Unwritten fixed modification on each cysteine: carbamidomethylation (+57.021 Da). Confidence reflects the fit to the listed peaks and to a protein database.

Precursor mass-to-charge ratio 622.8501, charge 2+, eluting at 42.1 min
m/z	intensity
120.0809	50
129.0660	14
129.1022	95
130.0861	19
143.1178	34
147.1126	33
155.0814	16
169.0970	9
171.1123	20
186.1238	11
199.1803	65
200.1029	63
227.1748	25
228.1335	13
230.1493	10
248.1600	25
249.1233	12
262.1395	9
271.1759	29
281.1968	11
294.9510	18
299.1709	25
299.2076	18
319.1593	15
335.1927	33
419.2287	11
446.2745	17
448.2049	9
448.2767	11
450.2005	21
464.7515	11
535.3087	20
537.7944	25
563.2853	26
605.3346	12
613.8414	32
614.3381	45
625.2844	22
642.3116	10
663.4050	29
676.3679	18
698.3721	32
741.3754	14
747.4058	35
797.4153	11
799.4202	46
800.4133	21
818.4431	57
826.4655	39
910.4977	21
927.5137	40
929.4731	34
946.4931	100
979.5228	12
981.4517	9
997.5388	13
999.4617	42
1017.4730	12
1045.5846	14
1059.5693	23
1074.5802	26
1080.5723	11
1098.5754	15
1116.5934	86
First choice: KGLFTYSLSTK
Confidence: almost certain
Molecular formula: C58H93N13O17
Precursor neutral mass: 1243.686 Da
Residues the ladder does not order: none
Assigned peaks:
ion	m/z
y1	147.11
y2	248.16
y3	335.19
y4	448.28
y5	535.31
y6	698.37
y7	799.42
y8	946.49
y9	1059.57
y10	1116.59
b2	186.12
b3	299.21
b4	446.27
b7	797.42
b8	910.50
b9	997.54
b10	1098.58
y1-H2O	129.10
y1-NH3	130.09
y2-H2O	230.15
b2-NH3	169.10
b3-H2O	281.20
b9-H2O	979.52
b10-H2O	1080.57
precursor-H2O++	613.84
precursor-NH3++	614.34
GL-CO internal	143.12
GL internal	171.11
FT internal	249.12
GLFT internal	419.23
imm F	120.08

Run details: Taxon: Homo sapiens. enzyme=trypsin. The fragmentation method was HCD.